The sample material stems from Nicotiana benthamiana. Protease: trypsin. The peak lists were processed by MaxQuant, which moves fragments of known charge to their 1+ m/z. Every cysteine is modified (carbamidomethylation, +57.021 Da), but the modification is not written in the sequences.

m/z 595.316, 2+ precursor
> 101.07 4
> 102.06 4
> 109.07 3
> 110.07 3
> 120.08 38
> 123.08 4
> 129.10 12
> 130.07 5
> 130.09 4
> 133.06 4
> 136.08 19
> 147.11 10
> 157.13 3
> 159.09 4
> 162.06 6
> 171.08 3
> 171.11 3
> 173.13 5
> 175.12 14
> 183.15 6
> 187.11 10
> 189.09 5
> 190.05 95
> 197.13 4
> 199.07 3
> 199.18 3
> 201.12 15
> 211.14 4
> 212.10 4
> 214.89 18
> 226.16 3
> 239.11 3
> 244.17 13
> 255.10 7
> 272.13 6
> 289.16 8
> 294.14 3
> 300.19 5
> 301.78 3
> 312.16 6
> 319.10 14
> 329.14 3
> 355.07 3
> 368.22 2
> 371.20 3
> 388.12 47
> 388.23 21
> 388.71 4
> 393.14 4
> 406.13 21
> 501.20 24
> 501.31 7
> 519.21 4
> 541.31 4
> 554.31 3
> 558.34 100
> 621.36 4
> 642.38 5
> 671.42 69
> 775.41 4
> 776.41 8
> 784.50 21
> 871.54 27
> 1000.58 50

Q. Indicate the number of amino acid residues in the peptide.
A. The peptide is 10 residues long.

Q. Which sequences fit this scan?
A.
1. [Acetyl]-M[Oxidation]ESLIGLVNR (confident)

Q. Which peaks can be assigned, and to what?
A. y1 = 175.12 | y2 = 289.16 | y3 = 388.23 | y4 = 501.31 | y5 = 558.34 | y6 = 671.42 | y7 = 784.50 | y8 = 871.54 | y9 = 1000.58 | b1 = 190.05 | b2 = 319.10 | b3 = 406.13 | b4 = 519.21 | y2-NH3 = 272.13 | y3-NH3 = 371.20 | y5-NH3 = 541.31 | b2-CH4SO = 255.10 | b3-H2O = 388.12 | b4-H2O = 501.20 | a1 = 162.06 | int(IG) = 171.11 | int(SL-CO) = 173.13 | int(SL) = 201.12 | Imm-E = 102.06